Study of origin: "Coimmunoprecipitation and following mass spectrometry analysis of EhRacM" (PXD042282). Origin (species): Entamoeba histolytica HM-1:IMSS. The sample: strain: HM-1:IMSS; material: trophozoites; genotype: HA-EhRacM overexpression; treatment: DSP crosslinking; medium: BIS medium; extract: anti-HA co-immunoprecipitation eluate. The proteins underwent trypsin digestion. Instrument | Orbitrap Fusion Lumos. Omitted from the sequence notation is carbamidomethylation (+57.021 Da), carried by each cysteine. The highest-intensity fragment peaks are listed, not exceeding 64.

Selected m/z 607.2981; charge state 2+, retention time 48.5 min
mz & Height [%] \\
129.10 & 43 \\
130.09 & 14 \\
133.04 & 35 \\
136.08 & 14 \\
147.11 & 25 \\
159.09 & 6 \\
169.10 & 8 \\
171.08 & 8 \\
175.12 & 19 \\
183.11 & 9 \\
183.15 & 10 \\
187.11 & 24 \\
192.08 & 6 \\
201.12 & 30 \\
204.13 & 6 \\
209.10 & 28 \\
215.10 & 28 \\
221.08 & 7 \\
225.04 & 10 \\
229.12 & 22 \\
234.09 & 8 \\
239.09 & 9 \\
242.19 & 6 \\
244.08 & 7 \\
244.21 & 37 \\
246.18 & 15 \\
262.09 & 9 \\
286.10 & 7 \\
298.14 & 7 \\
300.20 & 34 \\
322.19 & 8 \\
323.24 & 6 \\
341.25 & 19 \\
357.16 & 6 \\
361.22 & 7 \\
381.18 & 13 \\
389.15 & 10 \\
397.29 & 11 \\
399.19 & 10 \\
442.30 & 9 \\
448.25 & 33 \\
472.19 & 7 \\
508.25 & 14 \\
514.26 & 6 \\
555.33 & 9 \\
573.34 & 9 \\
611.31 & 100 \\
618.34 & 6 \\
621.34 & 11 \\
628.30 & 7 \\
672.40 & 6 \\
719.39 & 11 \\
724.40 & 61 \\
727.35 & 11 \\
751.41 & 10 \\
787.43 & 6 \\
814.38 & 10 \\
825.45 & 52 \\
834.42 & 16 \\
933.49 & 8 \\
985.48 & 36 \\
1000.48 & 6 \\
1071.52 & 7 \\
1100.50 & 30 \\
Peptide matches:
- LDCTIYSSVR [very high]
Mods: only the fixed ones
Molecular formula: C51H84N14O18S
Calculated monoisotopic mass: 1212.5809 Da
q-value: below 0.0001
Organism: Entamoeba histolytica
Matched peaks: y1 175.12; y3 361.22; y4 448.25; y5 611.31; y6 724.40; y7 825.45; y8 985.48; y9 1100.50; b2 229.12; b3 389.15; b4-H2O 472.19; a2 201.12; C(cam) immonium 133.04; Y immonium 136.08
Probably mixed in: AHIGEIQASVWNHETK/3 at m/z 607.31, with y1 147.11; b2 209.10; b3 322.19; b5 508.25; y4 514.26; b6 621.34; y5 628.30; y6 814.38; y8 1000.48; y9 1071.52